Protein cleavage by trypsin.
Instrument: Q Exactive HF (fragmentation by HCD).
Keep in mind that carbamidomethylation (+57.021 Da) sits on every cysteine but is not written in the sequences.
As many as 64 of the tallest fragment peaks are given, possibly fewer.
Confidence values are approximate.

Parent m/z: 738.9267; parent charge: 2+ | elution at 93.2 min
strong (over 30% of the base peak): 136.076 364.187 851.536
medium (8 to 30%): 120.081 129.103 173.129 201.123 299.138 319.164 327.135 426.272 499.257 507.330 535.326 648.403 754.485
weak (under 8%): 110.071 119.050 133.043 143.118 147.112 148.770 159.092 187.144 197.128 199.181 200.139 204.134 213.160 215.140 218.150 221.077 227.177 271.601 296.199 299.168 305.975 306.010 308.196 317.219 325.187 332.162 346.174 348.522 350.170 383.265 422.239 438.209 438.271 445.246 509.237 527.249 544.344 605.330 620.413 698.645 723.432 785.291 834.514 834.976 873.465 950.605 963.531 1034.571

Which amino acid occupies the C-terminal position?
Lysine, i.e. K.

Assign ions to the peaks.
y1 +K 147.112 | y2 +G 204.134 | y3 +L 317.219 | y5 +NL 544.344 | y7 +PI 754.485 | y8 +P 851.536 | y8^2+ 426.272 | y9 +V 950.605 | b2 +SI 201.123 | b3 +Y 364.187 | b4 +Y 527.249 | y1-H2O 129.103 | y8-NH3 834.514 | b3-H2O 346.174 | b4-H2O 509.237 | a2 173.129 | a4 499.257 | int. VP 197.128 | int. LL-CO 199.181 | int. LL 227.177 | int. YY-CO 299.138 | int. PPI 308.196 | int. PIN 325.187 | int. YY 327.135 | int. PPIN 422.239 | int. PINL 438.271 | int. PPINL 535.326 | imm(Y) 136.076

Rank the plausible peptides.
SIYYVPPINLLGK (almost certain)

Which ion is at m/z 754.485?
The peak at m/z 754.485 is y7: the last 7 residues (PINLLGK), charge 1+.